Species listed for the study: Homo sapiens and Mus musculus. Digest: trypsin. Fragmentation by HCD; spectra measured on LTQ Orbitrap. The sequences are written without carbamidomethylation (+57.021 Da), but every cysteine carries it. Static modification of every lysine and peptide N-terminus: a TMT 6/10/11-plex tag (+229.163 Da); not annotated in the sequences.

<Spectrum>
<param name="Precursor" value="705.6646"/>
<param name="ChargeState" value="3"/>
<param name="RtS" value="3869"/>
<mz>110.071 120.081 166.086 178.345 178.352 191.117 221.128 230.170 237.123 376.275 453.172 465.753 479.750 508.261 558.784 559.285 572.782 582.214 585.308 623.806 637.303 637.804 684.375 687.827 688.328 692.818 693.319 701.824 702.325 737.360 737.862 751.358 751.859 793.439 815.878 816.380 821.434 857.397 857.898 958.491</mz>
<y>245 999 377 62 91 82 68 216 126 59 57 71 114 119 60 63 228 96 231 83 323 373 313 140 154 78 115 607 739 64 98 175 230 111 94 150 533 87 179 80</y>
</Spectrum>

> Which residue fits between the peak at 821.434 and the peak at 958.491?
Measured gap 137.057 versus residue mass 137.059: a match to histidine (H).

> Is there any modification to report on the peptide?
No reportable modification.

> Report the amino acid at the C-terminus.
Phenylalanine, i.e. F.

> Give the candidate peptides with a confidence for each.
1. PEEVHHGEEEVETFAF	almost certain, 99%

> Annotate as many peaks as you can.
166.086 = y1 +F, 237.123 = y2 +A, 585.308 = b3 +PEE, 684.375 = b4 +V, 821.434 = b5 +H, 958.491 = b6 +H, 479.750 = b6 2+, 508.261 = b7 2+ +G, 572.782 = b8 2+ +E, 637.303 = b9 2+ +E, 701.824 = b10 2+ +E, 751.358 = b11 2+ +V, 815.878 = b12 2+ +E, 692.818 = b10-H2O 2+, 857.397 = b13-H2O 2+, 793.439 = a5, 453.172 = HGEE internal, 110.071 = imm. H, 120.081 = imm. F, 230.170 = tag ion, 637.804 = b9 2+ 13C, 693.319 = b10-H2O 2+ 13C, 702.325 = b10 2+ 13C, 751.859 = b11 2+ 13C, 816.380 = b12 2+ 13C

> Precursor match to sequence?
Using the theoretical m/z of 705.6671, one obtains an error of -3.6 ppm.

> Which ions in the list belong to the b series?
b3, b4, b5, b6, b7, b8, b9, b10, b11 and b12.